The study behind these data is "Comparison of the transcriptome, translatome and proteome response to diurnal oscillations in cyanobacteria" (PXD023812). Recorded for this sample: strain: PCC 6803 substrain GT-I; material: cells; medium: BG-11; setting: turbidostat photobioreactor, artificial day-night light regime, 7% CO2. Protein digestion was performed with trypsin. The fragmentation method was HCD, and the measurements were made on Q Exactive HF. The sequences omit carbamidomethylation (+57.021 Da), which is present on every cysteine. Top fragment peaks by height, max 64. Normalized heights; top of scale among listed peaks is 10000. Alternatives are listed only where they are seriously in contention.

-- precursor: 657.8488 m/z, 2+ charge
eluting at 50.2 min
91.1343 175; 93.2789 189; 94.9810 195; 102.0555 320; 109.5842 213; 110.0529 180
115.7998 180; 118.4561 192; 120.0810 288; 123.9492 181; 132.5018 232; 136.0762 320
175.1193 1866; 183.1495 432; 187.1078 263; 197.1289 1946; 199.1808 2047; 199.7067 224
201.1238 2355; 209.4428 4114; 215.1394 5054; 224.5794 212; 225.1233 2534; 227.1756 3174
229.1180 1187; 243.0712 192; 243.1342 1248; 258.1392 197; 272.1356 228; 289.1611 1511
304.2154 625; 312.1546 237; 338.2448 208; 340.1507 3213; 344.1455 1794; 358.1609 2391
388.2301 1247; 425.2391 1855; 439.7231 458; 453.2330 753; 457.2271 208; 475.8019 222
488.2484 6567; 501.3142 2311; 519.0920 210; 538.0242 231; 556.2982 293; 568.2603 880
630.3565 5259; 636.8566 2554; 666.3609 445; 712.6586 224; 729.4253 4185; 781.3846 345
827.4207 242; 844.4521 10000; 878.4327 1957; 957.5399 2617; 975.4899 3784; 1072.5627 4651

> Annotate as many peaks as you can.
175.1193 = y1+ | 289.1611 = y2+ | 388.2301 = y3+ | 501.3142 = y4+ | 630.3565 = y5+ | 729.4253 = y6+ | 844.4521 = y7+ | 957.5399 = y8+ | 1072.5627 = y9+ | 243.1342 = b2+ | 358.1609 = b3+ | 272.1356 = y2-NH3+ | 827.4207 = y7-NH3+ | 225.1233 = b2-H2O+ | 340.1507 = b3-H2O+ | 453.2330 = b4-H2O+ | 568.2603 = b5-H2O+ | 102.0555 = a1+ | 215.1394 = a2+ | 201.1238 = LD-CO internal | 229.1180 = LD internal | 344.1455 = DID internal | 457.2271 = LDID internal

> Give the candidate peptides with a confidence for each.
1. ELDIDVELVNR, probability 99%
Likely interfering peptide: LIIPPDLAYGSR [z=2] - 227.1756 = b2+ | 666.3609 = y6+ | 781.3846 = y7+ | 878.4327 = y8+ | 975.4899 = y9+